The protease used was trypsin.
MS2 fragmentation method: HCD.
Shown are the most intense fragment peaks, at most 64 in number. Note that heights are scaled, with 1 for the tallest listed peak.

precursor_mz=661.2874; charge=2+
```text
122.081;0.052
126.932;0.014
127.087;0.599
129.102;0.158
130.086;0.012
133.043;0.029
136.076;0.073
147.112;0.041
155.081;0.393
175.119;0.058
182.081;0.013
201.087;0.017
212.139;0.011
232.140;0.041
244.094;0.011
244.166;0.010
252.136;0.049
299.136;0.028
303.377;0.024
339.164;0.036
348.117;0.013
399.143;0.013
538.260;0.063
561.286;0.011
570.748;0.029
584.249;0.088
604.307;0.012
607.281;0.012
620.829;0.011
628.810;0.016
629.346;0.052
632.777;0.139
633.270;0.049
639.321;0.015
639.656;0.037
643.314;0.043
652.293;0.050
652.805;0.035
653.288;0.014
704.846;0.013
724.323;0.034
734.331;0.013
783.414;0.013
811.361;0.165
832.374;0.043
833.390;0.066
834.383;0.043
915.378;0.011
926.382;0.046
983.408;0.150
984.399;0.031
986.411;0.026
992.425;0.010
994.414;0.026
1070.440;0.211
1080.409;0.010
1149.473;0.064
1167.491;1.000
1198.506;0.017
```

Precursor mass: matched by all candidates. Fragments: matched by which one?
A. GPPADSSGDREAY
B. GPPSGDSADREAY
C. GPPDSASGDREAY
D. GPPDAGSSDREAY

B, which is GPPSGDSADREAY. Compare the matched b and y ions: 10 for A, 15 for B, 10 for C and 10 for D.

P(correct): 99%
Ion assignments: y1 = 182.081, y4 = 538.260, y5 = 653.288, y6 = 724.323, y7 = 811.361, y8 = 926.382, y9 = 983.408, y10 = 1070.440, y11 = 1167.491, y11(2+) = 584.249, y12(2+) = 632.777, b2 = 155.081, b3 = 252.136, b4 = 339.164, b12(2+) = 570.748, y11-H2O = 1149.473, a2 = 127.087, EA internal = 201.087, Imm-Y = 136.076